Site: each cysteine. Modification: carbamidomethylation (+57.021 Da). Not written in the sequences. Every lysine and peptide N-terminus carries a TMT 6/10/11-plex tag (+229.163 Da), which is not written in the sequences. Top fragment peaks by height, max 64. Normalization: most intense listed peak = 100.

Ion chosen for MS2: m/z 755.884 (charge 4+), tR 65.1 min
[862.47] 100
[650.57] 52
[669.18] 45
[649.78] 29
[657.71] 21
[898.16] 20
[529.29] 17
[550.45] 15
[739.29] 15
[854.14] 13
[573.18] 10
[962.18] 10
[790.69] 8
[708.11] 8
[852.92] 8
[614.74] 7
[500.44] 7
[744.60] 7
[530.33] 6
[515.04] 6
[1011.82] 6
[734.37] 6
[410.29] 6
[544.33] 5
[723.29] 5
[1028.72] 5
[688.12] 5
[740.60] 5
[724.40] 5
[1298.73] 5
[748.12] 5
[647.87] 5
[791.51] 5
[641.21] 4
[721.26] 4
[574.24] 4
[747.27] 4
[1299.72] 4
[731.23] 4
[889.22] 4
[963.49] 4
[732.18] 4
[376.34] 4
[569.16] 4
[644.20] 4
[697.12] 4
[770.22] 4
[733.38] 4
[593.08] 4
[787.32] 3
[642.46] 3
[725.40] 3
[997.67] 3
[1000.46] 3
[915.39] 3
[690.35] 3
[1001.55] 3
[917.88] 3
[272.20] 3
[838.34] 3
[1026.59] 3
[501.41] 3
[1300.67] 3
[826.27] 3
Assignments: 649.78 [b(10)++]; 657.71 [y(13)++]; 529.29 [b(2)+]; 550.45 [b(8)++]; 739.29 [b(4)+]; 573.18 [y(5)+]; 790.69 [b(13)++]; 530.33 [b(2)+ 13C]; 1298.73 [b(10)+]; 574.24 [y(5)+ 13C]; 1299.72 [b(10)+ 13C]; 731.23 [y(7)+]; 644.20 [y(6)+]; 272.20 [y(2)+]
Leading candidate: WIPLSSDAQAPLAQPESPTASAGDEPR (prob. 99%)
PTMs: only the fixed ones
Cleavages seen: 10 of 26
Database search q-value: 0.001
From protein: OTU domain-containing protein 7B (OTUD7B, Q6GQQ9)
Organism: Homo sapiens
Stretches of unproven order: W1-I2, P3-L4, S5-A8, Q9-A10, P11-A13, P15-A20, G23-E25, P26-R27

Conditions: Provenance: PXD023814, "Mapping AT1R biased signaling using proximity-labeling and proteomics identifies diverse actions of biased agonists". The sample derives from Homo sapiens. Sample details: material: cells (streptavidin-enriched proximity-labeled proteins); genotype: doxycycline-inducible AT1R-APEX overexpression; extract: biotin-streptavidin enrichment; method: TMT multiplexed labeling, Orbitrap. Peptides were produced with trypsin as the protease. Fragmentation was done with CID. Expect fragment mass errors of up to 0.5 m/z.